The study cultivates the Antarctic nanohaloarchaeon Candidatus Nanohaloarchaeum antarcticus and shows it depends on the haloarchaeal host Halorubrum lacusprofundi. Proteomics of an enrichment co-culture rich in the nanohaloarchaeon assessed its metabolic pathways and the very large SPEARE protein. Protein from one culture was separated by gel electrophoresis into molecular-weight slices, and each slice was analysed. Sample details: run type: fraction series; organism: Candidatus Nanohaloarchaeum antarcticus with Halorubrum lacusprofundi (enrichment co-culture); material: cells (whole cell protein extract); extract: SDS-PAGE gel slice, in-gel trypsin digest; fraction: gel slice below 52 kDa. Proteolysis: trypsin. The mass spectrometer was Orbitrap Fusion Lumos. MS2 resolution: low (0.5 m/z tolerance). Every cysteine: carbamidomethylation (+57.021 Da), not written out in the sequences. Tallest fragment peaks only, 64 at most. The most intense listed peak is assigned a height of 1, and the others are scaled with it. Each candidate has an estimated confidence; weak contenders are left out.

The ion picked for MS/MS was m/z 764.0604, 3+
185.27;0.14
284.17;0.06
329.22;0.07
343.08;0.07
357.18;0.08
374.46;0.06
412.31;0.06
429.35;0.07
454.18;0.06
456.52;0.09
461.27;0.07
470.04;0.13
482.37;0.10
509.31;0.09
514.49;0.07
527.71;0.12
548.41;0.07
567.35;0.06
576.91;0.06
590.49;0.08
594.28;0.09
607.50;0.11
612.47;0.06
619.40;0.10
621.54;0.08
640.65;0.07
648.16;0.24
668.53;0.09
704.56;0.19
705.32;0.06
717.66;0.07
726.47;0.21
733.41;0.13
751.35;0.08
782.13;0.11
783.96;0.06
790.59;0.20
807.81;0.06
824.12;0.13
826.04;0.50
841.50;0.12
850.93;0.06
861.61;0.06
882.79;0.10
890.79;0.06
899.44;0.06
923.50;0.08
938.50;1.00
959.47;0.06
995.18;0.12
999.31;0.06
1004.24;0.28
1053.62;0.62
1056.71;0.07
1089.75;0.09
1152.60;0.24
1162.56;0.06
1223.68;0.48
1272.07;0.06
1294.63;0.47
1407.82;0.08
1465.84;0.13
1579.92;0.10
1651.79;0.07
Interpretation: IAVENIADGLAAVDPDHEATIR
Confidence: firm, 99%
Theoretical neutral mass: 2289.1601 Da; Explained intensity: 65%; Backbone bonds with an ion: 13 of 21; Precursor neutral mass: 2289.159 Da; Order not shown by the fragments: I1-A2, E4-N5, D8-G9, H17-R22
Assigned peaks: b2 = 185.27, b3 = 284.17, y8(2+) or y13(3+) = 470.04, b5-H2O = 509.31, y15(3+) or y9(2+) = 527.71, y10(2+) = 576.91, b13(2+) = 619.40, b6 = 640.65, y12(2+) = 648.16, y13(2+) = 704.56, y6 = 726.47, y15(2+) = 790.59, y16(2+) = 826.04, y7 = 841.50, y17(2+) = 882.79, y8 = 938.50, y19-H2O(2+) = 995.18, y19(2+) = 1004.24, y9 or y20(2+) = 1053.62, y10 = 1152.60, y11 = 1223.68, y12 = 1294.63, y13 = 1407.82, y15 = 1579.92